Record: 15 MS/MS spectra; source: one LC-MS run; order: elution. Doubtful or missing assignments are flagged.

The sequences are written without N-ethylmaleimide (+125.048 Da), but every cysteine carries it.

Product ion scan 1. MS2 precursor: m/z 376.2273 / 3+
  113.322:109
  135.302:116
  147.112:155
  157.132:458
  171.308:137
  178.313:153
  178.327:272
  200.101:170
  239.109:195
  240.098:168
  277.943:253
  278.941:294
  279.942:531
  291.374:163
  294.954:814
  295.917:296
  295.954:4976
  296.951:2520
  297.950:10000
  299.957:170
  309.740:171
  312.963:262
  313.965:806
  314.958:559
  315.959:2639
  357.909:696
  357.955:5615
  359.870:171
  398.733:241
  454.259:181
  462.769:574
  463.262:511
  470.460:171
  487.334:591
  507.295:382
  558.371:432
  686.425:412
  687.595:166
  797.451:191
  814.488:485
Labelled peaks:
| m/z | ion |
|---|---|
| 147.11 | y1 +K |
| 487.33 | y4 +ALR |
| 558.37 | y5 +A |
| 686.43 | y6 +Q |
| 814.49 | y7 +Q |
| 507.30 | y9++ +AQ |
| 463.26 | y8-NH3++ |
| 157.13 | a2 |
Top hit: LAQQQAALRK (prob. 90%)
Modifications: none
Calculated mass: 1125.6618 Da
Mass error: -1.6 ppm
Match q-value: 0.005

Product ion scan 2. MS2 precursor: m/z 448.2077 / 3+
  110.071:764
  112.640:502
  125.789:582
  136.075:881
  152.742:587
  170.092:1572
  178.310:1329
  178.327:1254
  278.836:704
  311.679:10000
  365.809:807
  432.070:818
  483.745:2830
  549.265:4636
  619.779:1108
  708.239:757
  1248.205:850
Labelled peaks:
| m/z | ion |
|---|---|
| 311.68 | y5++ |
| 483.75 | y9++ |
| 549.27 | y10++ +M |
| 110.07 | immonium H |
Top hit: NMMAASDPRHGR (prob. 90%)
Modifications: none
Calculated mass: 1341.6030 Da
Mass error: -1.3 ppm
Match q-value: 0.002

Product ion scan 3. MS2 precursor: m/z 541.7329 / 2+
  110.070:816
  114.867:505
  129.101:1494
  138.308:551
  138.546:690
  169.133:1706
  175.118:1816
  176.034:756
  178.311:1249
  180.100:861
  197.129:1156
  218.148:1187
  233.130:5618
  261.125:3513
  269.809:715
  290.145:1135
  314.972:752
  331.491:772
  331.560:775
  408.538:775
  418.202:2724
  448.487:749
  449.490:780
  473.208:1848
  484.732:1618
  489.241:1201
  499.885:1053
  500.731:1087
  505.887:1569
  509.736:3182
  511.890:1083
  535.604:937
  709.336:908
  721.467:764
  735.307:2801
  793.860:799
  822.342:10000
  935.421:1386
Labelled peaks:
| m/z | ion |
|---|---|
| 175.12 | y1 +R |
| 822.34 | y6 |
| 935.42 | y7 +L |
| 261.13 | b2 +M(ox)L |
| 197.13 | b2-CH4SO |
| 233.13 | a2 |
| 509.74 | precursor-CH4SO++ |
Top hit: M(ox)LQNM(ox)EER (prob. 30%)

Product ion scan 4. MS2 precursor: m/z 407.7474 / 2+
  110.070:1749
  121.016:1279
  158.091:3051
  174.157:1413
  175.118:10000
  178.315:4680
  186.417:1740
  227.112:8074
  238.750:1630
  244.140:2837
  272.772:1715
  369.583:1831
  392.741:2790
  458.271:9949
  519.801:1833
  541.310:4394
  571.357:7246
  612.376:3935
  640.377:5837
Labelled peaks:
| m/z | ion |
|---|---|
| 175.12 | y1 +R |
| 458.27 | y4 +PSV |
| 571.36 | y5 +L |
| 244.14 | b2 +SR |
| 541.31 | b5 +LPS |
| 640.38 | b6 +V |
| 158.09 | y1-NH3 |
| 227.11 | b2-NH3 |
Top hit: SRLPSVR (prob. 70%)

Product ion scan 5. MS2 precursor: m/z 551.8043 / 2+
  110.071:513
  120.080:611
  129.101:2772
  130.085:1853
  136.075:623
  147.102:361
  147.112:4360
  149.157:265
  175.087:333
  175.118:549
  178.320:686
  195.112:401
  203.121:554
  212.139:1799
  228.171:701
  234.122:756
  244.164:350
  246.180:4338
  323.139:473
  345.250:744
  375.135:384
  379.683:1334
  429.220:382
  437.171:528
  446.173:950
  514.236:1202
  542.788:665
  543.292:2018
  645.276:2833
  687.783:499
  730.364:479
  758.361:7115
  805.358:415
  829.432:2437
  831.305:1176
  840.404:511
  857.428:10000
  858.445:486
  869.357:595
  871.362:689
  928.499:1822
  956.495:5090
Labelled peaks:
| m/z | ion |
|---|---|
| 147.11 | y1 +K |
| 246.18 | y2 +V |
| 345.25 | y3 +V |
| 514.24 | b4 |
| 645.28 | b5 +M |
| 323.14 | b5++ |
| 758.36 | b6 +L |
| 379.68 | b6++ |
| 857.43 | b7 +V |
| 429.22 | b7++ |
| 956.50 | b8 +V |
| 129.10 | y1-H2O |
| 130.09 | y1-NH3 |
| 228.17 | y2-H2O |
| 928.50 | y8-H2O |
| 840.40 | b7-NH3 |
| 730.36 | a6 |
| 829.43 | a7 |
| 543.29 | precursor-NH3++ |
| 375.14 | int(NEM) |
Top hit: RNNEMLVVK (prob. 75%)

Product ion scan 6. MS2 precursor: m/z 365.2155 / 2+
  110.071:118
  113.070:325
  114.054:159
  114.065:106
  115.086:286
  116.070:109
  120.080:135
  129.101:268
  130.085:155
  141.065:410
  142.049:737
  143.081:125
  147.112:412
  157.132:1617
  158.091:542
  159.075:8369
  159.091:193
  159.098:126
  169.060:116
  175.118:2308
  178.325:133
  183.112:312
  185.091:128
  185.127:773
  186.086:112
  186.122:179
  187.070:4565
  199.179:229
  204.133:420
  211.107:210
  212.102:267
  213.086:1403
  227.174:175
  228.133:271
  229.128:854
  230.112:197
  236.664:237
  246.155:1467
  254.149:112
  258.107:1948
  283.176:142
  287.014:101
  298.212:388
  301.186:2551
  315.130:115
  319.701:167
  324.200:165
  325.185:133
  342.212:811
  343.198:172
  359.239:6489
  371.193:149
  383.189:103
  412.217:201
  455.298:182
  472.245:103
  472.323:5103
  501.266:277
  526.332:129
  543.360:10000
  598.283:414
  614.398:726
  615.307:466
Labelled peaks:
| m/z | ion |
|---|---|
| 175.12 | y1 +R |
| 246.16 | y2 +A |
| 359.24 | y3 +L |
| 472.32 | y4 +I |
| 236.66 | y4++ |
| 543.36 | y5 +A |
| 614.40 | y6 +A |
| 187.07 | b2 +DA |
| 258.11 | b3 +A |
| 371.19 | b4 +I |
| 158.09 | y1-NH3 |
| 229.13 | y2-NH3 |
| 342.21 | y3-NH3 |
| 455.30 | y4-NH3 |
| 526.33 | y5-NH3 |
| 169.06 | b2-H2O |
| 159.08 | a2 |
| 230.11 | a3 |
| 343.20 | a4 |
| 115.09 | int(AA-CO) |
| 143.08 | int(AA) |
| 157.13 | int(AI-CO) |
| 185.13 | int(AI) |
| 199.18 | int(IL-CO) |
| 227.17 | int(IL) |
| 298.21 | int(AIL) |
Top hit: DAAILAR (prob. 65%)

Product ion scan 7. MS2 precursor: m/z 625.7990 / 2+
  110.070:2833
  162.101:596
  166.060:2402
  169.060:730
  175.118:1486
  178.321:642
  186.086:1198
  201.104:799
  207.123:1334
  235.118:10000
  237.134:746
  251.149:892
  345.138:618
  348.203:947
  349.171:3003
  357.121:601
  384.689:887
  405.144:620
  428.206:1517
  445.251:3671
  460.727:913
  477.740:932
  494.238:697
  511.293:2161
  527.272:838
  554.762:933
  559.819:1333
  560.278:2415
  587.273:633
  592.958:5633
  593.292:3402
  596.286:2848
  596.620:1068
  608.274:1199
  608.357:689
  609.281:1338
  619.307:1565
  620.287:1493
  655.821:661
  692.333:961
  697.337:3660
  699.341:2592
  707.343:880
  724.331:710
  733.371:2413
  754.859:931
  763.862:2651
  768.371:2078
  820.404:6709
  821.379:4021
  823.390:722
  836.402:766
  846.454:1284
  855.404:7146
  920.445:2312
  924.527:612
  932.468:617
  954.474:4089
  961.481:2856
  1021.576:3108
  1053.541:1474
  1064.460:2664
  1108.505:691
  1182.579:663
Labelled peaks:
| m/z | ion |
|---|---|
| 620.29 | y5 |
| 733.37 | y6 +L |
| 846.45 | y7 +L |
| 961.48 | y8 +D |
| 554.76 | y9++ +M(ox) |
| 405.14 | b4 |
Top hit: AAM(ox)DLLEQTDK (prob. 90%)
Modifications: oxidation on M3
Calculated mass: 1249.5860 Da
Mass error: -2.1 ppm
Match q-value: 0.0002

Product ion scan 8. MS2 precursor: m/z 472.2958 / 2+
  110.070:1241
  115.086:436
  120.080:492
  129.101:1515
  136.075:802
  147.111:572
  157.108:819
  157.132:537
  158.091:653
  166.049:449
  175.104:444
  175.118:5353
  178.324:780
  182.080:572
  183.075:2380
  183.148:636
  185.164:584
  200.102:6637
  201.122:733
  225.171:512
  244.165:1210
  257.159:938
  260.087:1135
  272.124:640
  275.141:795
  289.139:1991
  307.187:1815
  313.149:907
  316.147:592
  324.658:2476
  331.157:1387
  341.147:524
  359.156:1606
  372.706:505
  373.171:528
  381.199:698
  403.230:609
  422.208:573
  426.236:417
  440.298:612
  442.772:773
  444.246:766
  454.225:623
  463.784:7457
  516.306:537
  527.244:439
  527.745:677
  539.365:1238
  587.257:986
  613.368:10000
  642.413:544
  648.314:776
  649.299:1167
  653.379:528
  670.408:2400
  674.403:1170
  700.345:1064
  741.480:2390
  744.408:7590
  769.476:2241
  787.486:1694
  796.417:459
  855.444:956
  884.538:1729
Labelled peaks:
| m/z | ion |
|---|---|
| 175.12 | y1 +R |
| 674.40 | y6 |
| 787.49 | y7 +L |
| 440.30 | b4 |
| 539.37 | b5 +V |
| 670.41 | b6 +M |
| 769.48 | b7 +V |
| 157.11 | y1-H2O |
| 158.09 | y1-NH3 |
| 257.16 | y2-NH3 |
| 653.38 | b6-NH3 |
| 642.41 | a6 |
| 741.48 | a7 |
| 463.78 | precursor-NH3++ |
Top hit: RLAVVMVR (prob. 95%)
Modifications: none
Calculated mass: 942.5797 Da
Mass error: -2.8 ppm
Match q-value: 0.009

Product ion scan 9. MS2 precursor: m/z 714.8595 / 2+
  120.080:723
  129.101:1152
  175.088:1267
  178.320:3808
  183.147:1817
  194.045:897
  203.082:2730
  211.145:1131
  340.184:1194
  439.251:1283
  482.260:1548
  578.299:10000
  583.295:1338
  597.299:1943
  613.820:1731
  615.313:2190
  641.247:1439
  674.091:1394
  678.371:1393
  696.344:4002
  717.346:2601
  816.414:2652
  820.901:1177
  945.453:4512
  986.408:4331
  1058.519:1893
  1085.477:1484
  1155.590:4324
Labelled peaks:
| m/z | ion |
|---|---|
| 717.35 | y8 |
| 816.41 | y9 +V |
| 945.45 | y10 +E |
| 1155.59 | y12 +PI |
| 578.30 | y12++ |
| 613.82 | y13++ +A |
| 203.08 | b2 +AM |
| 129.10 | y1-H2O |
| 175.09 | a2 |
| 340.18 | int(PIE) |
| 439.25 | int(PIEV) |
Top hit: AMAPIEVNGGAAAEK (prob. 90%)
Modifications: none
Calculated mass: 1427.7079 Da
Mass error: -2.4 ppm
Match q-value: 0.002
From protein: Thioredoxin reductase (AAT19DRAFT_9688, A0A2T0A2V4)
Species: Rhodotorula toruloides

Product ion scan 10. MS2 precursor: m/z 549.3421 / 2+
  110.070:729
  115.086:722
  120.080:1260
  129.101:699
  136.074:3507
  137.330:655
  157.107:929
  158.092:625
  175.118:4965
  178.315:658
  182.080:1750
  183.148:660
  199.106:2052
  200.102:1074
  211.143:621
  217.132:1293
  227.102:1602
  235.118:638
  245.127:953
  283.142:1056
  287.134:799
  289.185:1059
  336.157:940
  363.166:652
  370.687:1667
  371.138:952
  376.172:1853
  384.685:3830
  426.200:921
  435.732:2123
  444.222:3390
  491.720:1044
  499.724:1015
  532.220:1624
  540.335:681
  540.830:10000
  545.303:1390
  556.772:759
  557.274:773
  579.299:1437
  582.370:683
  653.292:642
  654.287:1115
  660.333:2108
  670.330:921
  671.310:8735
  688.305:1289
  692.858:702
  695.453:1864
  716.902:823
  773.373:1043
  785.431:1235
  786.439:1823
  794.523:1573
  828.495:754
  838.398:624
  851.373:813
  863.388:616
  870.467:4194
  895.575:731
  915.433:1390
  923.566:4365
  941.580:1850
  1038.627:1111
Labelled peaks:
| m/z | ion |
|---|---|
| 175.12 | y1 +R |
| 828.50 | y7 |
| 941.58 | y8 +L |
| 582.37 | b5 |
| 695.45 | b6 +L |
| 794.52 | b7 +V |
| 923.57 | b8 +E |
| 157.11 | y1-H2O |
| 158.09 | y1-NH3 |
| 287.13 | y2-NH3 |
| 895.58 | a8 |
| 540.34 | precursor-H2O++ |
| 540.83 | precursor-NH3++ |
Top hit: RLQALLVER (prob. 90%)
Modifications: none
Calculated mass: 1096.6717 Da
Mass error: -1.8 ppm
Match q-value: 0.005

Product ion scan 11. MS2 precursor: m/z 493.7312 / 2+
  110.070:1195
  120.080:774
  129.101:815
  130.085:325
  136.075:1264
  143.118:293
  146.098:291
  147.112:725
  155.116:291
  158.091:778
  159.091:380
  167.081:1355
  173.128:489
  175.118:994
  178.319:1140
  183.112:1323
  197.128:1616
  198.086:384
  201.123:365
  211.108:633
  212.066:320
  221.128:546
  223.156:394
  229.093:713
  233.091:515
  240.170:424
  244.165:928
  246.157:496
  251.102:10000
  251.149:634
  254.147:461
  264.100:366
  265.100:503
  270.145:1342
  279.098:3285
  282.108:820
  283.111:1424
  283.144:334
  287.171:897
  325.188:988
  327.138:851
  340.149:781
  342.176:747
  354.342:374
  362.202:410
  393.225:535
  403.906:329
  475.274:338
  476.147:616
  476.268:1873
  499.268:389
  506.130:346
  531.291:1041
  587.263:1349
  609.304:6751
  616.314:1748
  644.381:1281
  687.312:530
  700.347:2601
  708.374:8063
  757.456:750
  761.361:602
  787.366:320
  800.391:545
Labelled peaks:
| m/z | ion |
|---|---|
| 175.12 | y1 +R |
| 246.16 | y2 +A |
| 393.23 | y3 +F |
| 609.30 | y5 +DT |
| 708.37 | y6 +V |
| 279.10 | b2 +DY |
| 158.09 | y1-NH3 |
| 476.27 | y4-H2O |
| 251.10 | a2 |
| 120.08 | immonium F |
| 136.08 | immonium Y |
Top hit: DYVDTFAR (prob. 70%)

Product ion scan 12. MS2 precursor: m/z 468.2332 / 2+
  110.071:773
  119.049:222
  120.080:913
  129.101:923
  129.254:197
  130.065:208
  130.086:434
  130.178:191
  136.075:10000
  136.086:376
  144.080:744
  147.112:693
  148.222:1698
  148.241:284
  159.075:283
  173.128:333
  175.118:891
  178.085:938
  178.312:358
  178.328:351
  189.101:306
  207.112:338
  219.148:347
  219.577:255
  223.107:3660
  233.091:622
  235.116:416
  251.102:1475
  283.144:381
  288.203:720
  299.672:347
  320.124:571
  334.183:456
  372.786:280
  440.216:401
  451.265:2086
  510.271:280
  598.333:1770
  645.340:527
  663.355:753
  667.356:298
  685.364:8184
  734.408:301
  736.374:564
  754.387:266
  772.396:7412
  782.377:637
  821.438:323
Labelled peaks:
| m/z | ion |
|---|---|
| 175.12 | y1 +R |
| 288.20 | y2 +I |
| 451.27 | y3 +Y |
| 598.33 | y4 +F |
| 299.67 | y4++ |
| 685.36 | y5 +S |
| 772.40 | y6 +S |
| 251.10 | b2 +YS |
| 667.36 | y5-H2O |
| 334.18 | y5-H2O++ |
| 754.39 | y6-H2O |
| 233.09 | b2-H2O |
| 320.12 | b3-H2O |
| 223.11 | a2 |
| 120.08 | immonium F |
| 136.08 | immonium Y |
Top hit: YSSFYIR (prob. 95%)
Modifications: none
Calculated mass: 934.4549 Da
Mass error: -3.2 ppm
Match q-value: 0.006

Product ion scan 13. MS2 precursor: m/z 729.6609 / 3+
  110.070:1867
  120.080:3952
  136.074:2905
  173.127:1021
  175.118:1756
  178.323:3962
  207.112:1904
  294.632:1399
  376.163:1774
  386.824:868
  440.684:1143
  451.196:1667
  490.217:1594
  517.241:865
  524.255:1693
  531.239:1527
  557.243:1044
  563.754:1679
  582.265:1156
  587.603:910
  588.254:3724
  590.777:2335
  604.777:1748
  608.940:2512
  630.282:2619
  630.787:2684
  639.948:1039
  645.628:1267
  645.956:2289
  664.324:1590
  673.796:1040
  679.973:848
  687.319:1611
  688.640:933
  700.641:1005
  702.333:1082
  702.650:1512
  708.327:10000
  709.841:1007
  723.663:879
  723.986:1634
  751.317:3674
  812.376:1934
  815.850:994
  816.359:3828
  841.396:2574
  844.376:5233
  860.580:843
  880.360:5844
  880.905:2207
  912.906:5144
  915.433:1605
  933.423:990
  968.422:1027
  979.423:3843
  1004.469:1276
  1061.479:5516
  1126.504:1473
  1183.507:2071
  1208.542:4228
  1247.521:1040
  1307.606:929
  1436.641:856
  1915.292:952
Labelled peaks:
| m/z | ion |
|---|---|
| 175.12 | y1 +R |
| 451.20 | y3 +EM(ox) |
| 588.25 | y4 +H |
| 294.63 | y4++ |
| 751.32 | y5 +Y |
| 376.16 | y5++ |
| 880.36 | y6 +E |
| 440.68 | y6++ |
| 979.42 | y7 +V |
| 490.22 | y7++ |
| 1126.50 | y8 +F |
| 563.75 | y8++ |
| 1183.51 | y9 +G |
| 673.80 | y10++ +Y |
| 844.38 | y14++ |
| 912.91 | y15++ +H |
| 608.94 | y15+++ |
| 557.24 | b5 |
| 841.40 | b8 +GIN |
| 1004.47 | b9 +Y |
| 1061.48 | b10 +G |
| 531.24 | b10++ |
| 1208.54 | b11 +F |
| 604.78 | b11++ |
| 1307.61 | b12 +V |
| 1436.64 | b13 +E |
| 933.42 | b16++ +YHE |
| 524.26 | y4-CH4SO |
| 687.32 | y5-CH4SO |
| 816.36 | y6-CH4SO |
| 915.43 | y7-CH4SO |
| 812.38 | y14-CH4SO++ |
| 880.91 | y15-CH4SO++ |
| 968.42 | y16-NH3++ |
| 709.84 | b13-H2O++ |
| 207.11 | a2 |
| 708.33 | precursor-CH4SO+++ |
| 723.66 | precursor-H2O+++ |
| 723.99 | precursor-NH3+++ |
| 110.07 | immonium H |
| 120.08 | immonium F |
| 136.07 | immonium Y |
Top hit: SFQHGGINYGFVEYHEM(ox)R (prob. 99%)
Modifications: oxidation on M17
Calculated mass: 2185.9640 Da
Mass error: -1.4 ppm
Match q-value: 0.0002

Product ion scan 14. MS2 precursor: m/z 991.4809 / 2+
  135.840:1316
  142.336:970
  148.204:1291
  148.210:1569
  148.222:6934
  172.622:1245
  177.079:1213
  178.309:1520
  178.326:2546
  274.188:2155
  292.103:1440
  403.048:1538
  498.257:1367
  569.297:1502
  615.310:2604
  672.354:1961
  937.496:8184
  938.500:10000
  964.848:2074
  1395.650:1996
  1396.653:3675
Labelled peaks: none made
Top hit: none found

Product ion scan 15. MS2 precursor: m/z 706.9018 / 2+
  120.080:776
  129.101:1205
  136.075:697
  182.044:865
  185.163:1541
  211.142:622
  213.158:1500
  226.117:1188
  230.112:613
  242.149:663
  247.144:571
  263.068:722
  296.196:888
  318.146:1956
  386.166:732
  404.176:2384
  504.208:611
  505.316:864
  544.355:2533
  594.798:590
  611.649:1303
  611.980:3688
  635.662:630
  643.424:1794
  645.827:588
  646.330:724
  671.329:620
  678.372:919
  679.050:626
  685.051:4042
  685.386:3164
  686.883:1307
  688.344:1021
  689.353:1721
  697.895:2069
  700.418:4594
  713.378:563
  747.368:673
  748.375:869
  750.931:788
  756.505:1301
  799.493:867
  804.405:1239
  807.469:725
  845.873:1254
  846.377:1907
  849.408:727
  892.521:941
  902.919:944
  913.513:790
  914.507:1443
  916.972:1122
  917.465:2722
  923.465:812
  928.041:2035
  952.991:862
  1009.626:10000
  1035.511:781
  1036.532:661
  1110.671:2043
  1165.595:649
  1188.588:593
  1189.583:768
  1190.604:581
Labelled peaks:
| m/z | ion |
|---|---|
| 700.42 | y6 |
| 799.49 | y7 +V |
| 1009.63 | y9 +PL |
| 505.32 | y9++ |
| 1110.67 | y10 +T |
| 404.18 | b4 |
| 713.38 | b7 +PLV |
| 129.10 | y1-H2O |
| 386.17 | b4-H2O |
| 685.39 | a7 |
| 697.90 | precursor-H2O++ |
Top hit: SSQTPLVPETLLK (prob. 90%)
Modifications: none
Calculated mass: 1411.7922 Da
Mass error: -2.3 ppm
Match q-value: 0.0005

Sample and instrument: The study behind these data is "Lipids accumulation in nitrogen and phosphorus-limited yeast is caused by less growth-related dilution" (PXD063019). The study's record names Yarrowia lipolytica and Rhodotorula toruloides. The sample: strain: IFO0880; material: cells; method: label-free data-dependent acquisition, Orbitrap Fusion Lumos. Protease for the digest: trypsin. Fragmentation mode: HCD.